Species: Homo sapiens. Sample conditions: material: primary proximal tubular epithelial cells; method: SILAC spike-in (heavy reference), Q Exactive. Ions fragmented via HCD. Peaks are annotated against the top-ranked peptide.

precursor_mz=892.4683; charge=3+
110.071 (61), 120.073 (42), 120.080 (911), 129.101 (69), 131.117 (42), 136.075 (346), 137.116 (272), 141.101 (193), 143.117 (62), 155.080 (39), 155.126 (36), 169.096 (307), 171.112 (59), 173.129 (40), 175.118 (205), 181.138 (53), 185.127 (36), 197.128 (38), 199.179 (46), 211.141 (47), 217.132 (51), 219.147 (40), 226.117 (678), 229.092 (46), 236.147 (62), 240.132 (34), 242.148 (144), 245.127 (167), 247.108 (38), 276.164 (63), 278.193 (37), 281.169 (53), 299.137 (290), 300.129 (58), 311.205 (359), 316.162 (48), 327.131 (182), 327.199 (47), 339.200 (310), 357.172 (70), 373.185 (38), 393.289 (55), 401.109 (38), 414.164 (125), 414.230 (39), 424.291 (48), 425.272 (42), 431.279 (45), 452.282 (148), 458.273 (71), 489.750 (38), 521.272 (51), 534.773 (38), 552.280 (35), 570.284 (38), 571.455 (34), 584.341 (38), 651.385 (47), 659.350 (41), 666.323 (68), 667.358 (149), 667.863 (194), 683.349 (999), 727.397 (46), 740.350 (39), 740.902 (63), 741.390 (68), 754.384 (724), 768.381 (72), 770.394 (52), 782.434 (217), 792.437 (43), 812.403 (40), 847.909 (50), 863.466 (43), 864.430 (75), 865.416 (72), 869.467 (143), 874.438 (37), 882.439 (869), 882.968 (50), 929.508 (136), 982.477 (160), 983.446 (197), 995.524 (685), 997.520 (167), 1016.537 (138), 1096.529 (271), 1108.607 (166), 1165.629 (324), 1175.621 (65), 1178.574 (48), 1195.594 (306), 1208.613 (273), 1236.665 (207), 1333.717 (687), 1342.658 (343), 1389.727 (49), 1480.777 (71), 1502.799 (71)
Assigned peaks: 175.118 (y(1)) | 276.164 (y(2)) | 683.349 (y(5)) | 754.384 (y(6)) | 882.439 (y(7)) | 995.524 (y(8)) | 1108.607 (y(9)) | 1165.629 (y(10)) | 1236.665 (y(11)) | 1333.717 (y(12)) | 667.358 (y(12)++) | 1480.777 (y(13)) | 740.902 (y(13)++) | 327.131 (b(2)) | 414.164 (b(3)) | 740.350 (b(6)) | 983.446 (b(8)) | 1096.529 (b(9)) | 1195.594 (b(10)) | 1342.658 (b(11)) | 666.323 (y(5)-NH3) | 864.430 (y(7)-H2O) | 865.416 (y(7)-NH3) | 489.750 (y(8)-NH3++) | 1178.574 (b(10)-NH3) | 299.137 (a(2)) | 141.101 (internal PA-CO) | 143.117 (internal GI-CO) | 169.096 (internal PA) | 171.112 (internal GI) | 217.132 (internal FP-CO) | 226.117 (internal PAG) | 242.148 (internal LQ) | 245.127 (internal FP) | 316.162 (internal FPA) | 327.199 (internal PTK) | 339.200 (internal PAGI) | 357.172 (internal NEI) | 373.185 (internal FPAG) | 414.230 (internal SPTK) | 452.282 (internal PAGIL) | 570.284 (internal PTKNE) | 120.080 (immonium F) | 136.075 (immonium Y) | 667.863 (y(12)++ 13C)
Leading candidate: YYSPTKNEIVFPAGILQAPFYTR
ID confidence: 0.99
Other possibilities: none found
PTMs: none; Formula: C128H187N29O34; Calculated mass: 2674.3795 Da; Share of listed intensity explained: 73%; Bond coverage: 16 of 22; Protein match: Endothelin-converting enzyme 1 (ECE1, P42892); Measured neutral mass: 2674.383 Da